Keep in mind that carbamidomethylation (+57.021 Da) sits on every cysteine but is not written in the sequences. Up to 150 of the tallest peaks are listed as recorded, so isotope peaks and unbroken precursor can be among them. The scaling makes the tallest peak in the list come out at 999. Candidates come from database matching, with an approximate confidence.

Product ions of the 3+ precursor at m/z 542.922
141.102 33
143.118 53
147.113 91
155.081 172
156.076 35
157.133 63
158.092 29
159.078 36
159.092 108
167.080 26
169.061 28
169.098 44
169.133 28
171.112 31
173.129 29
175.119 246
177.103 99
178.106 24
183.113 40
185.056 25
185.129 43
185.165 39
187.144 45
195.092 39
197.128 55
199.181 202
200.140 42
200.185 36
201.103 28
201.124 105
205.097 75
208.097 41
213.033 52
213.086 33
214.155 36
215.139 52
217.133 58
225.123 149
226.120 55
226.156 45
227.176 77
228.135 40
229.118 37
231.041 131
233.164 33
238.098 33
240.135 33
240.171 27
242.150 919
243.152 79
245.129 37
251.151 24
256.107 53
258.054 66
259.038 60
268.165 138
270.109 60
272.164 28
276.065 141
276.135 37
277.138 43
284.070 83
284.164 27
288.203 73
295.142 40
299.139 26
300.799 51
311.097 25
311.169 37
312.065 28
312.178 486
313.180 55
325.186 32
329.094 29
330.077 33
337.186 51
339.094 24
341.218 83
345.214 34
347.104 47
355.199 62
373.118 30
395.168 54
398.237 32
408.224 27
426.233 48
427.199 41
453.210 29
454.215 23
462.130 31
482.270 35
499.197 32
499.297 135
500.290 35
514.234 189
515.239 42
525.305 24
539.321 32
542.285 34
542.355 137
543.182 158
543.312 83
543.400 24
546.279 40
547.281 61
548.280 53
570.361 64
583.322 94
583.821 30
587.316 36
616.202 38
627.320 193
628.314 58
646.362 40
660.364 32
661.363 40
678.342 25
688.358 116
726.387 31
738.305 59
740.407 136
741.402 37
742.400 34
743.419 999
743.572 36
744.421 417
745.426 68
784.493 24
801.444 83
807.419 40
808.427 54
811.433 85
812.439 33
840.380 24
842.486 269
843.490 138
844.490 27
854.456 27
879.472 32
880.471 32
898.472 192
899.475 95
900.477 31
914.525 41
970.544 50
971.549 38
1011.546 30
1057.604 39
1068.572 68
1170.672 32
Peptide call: CN(deam)ADPGLSALLSDHR 99%
PTMs: deamidation on N2
Molecular formula: C66H107N21O25S
Monoisotopic mass: 1625.7468 Da
Bond coverage: 13 of 14
Neutral mass: 1625.744 Da
Order not fixed by the main ion series: C1-N2
What each peak is: [(175.12, "y1"), (312.18, "y2"), (427.20, "y3"), (514.23, "y4"), (627.32, "y5"), (740.41, "y6"), (811.43, "y7"), (898.47, "y8"), (1011.55, "y9"), (1068.57, "y10"), (583.32, "y11^2+"), (276.07, "b2"), (347.10, "b3"), (462.13, "b4"), (616.20, "b6"), (158.09, "y1-NH3"), (205.10, "y3-H2O^2+"), (880.47, "y8-H2O"), (258.05, "b2-H2O"), (259.04, "b2-NH3"), (329.09, "b3-H2O"), (330.08, "b3-NH3"), (268.17, "internal-PGL"), (270.11, "internal-DPG"), (355.20, "internal-PGLS"), (426.23, "internal-PGLSA"), (453.21, "internal-LSDH"), (539.32, "internal-PGLSAL"), (313.18, "y2 isotope"), (515.24, "y4 isotope"), (583.82, "y11^2+ isotope"), (812.44, "y7 isotope"), (899.48, "y8 isotope"), (900.48, "y8 2nd isotope")]

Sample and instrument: The biological material was derived from Rattus norvegicus. Sample conditions: strain: Sprague-Dawley; material: liver; treatment: disulfiram; dose: 100 mg/kg body weight; medium: standard diet; time: 12 weeks. Proteolysis was carried out with trypsin. Spectra from Q Exactive, fragmentation method HCD.